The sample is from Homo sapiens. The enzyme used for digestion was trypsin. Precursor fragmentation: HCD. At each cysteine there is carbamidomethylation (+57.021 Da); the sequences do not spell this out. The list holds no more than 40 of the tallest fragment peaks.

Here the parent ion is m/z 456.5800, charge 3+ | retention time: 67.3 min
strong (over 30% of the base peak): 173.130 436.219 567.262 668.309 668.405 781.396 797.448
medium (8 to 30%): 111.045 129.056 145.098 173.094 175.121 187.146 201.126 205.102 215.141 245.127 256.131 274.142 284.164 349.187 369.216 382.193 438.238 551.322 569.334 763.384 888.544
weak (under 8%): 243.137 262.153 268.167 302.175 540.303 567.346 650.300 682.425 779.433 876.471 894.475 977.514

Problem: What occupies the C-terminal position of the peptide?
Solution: It is arginine (R).

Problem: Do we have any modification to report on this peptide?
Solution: The answer is no.

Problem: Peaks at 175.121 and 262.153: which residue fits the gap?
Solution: The residue matching the gap of 87.032 is serine (S), residue mass 87.032.

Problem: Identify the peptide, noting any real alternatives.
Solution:
  SLTATILTMSSSR (prob. 0.99)

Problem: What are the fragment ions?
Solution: {"y1": 175.121, "y2": 262.153, "y3": 349.187, "y4": 436.219, "y5": 567.262, "y6": 668.309, "y7": 781.396, "y8": 894.475, "b2": 201.126, "b3": 302.175, "y2-NH3": 245.127, "y6-H2O": 650.300, "y7-H2O": 763.384, "y7-H2O++": 382.193, "y8-H2O": 876.471, "y9-H2O": 977.514, "b3-H2O": 284.164, "b6-H2O": 569.334, "b7-H2O": 682.425, "a2": 173.130, "int(TA-CO)": 145.098, "int(TA)": 173.094, "int(LT-CO)": 187.146, "int(LT)": 215.141, "int(TAT-H2O)": 256.131, "int(TAT)": 274.142}

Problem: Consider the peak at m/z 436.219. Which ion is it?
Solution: The peak at m/z 436.219 is the ion y4, which here means the last 4 residues (SSSR), charge 1+.